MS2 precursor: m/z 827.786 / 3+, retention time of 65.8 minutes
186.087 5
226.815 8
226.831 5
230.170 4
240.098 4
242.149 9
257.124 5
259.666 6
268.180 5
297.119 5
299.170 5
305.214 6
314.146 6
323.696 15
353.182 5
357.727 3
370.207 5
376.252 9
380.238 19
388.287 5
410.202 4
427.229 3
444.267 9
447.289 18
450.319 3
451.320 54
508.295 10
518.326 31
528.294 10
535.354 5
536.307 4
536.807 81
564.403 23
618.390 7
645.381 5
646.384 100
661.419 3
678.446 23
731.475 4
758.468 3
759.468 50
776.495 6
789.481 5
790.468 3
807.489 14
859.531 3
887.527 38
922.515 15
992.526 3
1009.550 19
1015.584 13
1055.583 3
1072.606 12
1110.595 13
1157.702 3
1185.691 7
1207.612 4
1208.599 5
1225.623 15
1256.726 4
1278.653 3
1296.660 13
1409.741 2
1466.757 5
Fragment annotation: y1 +K(+304.21) (451.320), y2 +L (564.403), y3 +N (678.446), y4 +E (807.489), y5 +D (922.515), y6 +S (1009.550), y7 +T (1110.595), y8 +D (1225.623), y9 +A (1296.660), y10 +L (1409.741), y11 +G (1466.757), b1 +(+304.21)-A (376.252), b2 +A (447.289), b3 +A (518.326), b4 +Q (646.384), b5 +L (759.468), b6 +Q (887.527), b7 +Q (1015.584), b8 +G (1072.606), b9 +L (1185.691), b10 +A (1256.726), y3-NH3 (661.419), y4-H2O (789.481), y4-NH3 (790.468), y6-NH3 (992.526), y8-H2O (1207.612), y8-NH3 (1208.599), y9-H2O (1278.653), b8-NH3 (1055.583), a4 (618.390), a5 (731.475), a6 (859.531), a9 (1157.702), internal QG (186.087), internal QL (242.149), internal QQ (257.124), internal QGL (299.170), internal QQG (314.146), internal QLQ (370.207), internal LQQG (427.229), intact tag (305.214)
Best hit: (+304.21)-AAAQLQQGLADTSDENLK(+304.21) (99%)
Modified residues: a TMTpro tag on the N-terminus and a TMTpro tag on K18 | Chemical formula: C93[13C]14H179N25[15N]4O37 | Explained intensity: 72% | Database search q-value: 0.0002 | Order not fixed by the main ion series: none

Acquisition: The proteins were cleaved with trypsin. The experiment used Orbitrap Fusion Lumos as its mass spectrometer.